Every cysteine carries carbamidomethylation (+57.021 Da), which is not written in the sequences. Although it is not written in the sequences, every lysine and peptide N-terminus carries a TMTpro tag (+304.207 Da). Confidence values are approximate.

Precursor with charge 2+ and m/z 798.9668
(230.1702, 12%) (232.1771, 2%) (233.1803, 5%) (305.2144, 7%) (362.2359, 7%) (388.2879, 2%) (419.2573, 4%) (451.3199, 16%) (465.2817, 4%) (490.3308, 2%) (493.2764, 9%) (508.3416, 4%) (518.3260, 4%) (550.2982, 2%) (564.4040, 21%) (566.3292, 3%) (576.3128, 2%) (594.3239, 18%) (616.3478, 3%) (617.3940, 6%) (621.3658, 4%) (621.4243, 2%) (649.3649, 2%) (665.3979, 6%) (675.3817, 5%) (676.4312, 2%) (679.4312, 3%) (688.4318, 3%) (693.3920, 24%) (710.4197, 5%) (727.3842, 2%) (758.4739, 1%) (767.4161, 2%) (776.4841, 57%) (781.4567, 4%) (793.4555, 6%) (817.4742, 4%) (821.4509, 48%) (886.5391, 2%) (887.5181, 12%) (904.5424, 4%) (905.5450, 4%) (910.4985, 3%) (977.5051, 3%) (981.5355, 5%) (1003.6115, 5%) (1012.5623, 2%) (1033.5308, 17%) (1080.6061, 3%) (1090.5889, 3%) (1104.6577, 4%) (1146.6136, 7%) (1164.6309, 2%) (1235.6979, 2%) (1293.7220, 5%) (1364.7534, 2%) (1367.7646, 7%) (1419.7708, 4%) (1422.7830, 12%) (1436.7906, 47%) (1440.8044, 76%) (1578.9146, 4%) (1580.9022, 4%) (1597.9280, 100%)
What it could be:
1. GMTVQPDLK (0.99)
Mods: only the fixed ones | Calculated mass: 1595.9202 Da | Share of listed intensity explained: 45% | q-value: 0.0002 | Protein: NIPA-like domain containing 3 (Nipal3, A0A8I5YC77)
Fragment assignments:
451.32 → y1
564.40 → y2
679.43 → y3
776.48 → y4
904.54 → y5
1003.61 → y6
1104.66 → y7
1235.70 → y8
362.24 → b1
493.28 → b2
594.32 → b3
693.39 → b4
821.45 → b5
1033.53 → b7
1146.61 → b8
758.47 → y4-18
886.54 → y5-18
887.52 → y5-17
576.31 → b3-18
675.38 → b4-18
465.28 → a2
566.33 → a3
665.40 → a4
793.46 → a5
305.21 → whole tag
905.55 → y5 13C

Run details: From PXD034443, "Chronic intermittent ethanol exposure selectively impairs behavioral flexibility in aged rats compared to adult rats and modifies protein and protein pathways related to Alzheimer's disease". Sampled organism(s): Rattus norvegicus. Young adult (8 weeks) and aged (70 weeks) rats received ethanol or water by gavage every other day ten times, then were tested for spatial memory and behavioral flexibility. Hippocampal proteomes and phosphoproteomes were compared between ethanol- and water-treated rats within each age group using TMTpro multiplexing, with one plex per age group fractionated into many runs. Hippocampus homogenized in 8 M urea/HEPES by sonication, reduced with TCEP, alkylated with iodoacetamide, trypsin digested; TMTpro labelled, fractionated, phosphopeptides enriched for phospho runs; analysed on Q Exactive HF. Experimental condition: material: hippocampus; time: young adult (8 weeks old at start); tmt mix: ethanol gavage and water gavage rats; fraction: 5. Peptides were generated by digestion with trypsin. Mass spectrometer: Q Exactive HF.